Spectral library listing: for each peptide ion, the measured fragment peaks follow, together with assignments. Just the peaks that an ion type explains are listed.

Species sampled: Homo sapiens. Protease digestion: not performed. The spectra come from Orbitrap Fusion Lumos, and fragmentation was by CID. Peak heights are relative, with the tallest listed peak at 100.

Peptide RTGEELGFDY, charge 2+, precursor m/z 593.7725
182.0814	8	y1
279.0980	7	y2-H2O
297.1085	46	y2
320.1241	12	int. GFD
444.1809	7	y3
444.2186	7	b4
445.7226	12	b8++
494.2312	6	b9-H2O++
501.1989	19	y4
503.2362	31	b9++
573.2638	23	b5
614.2788	12	y5
686.3479	53	b6
743.3732	23	b7
890.4394	100	b8
1005.4658	63	b9
Estimated probability: 0.99

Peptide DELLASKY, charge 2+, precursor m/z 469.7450
182.0815	40	y1
245.0771	34	b2
287.1729	7	int. ASK
310.1766	10	y2
358.1615	57	b3
397.2111	10	y3
542.2828	16	b5
581.3289	34	y5
629.3166	17	b6
694.4169	32	y6
757.4117	100	b7
Estimated probability: 0.99

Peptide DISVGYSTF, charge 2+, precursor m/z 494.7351
166.0861	4	y1
201.1237	3	a2
229.1178	3	b2
336.1542	5	y3-H2O
354.1662	79	y3
397.2067	3	b4-H2O
415.2170	2	b4
574.2502	6	y5
617.2944	13	b6-H2O
635.3050	100	b6
Estimated probability: 0.95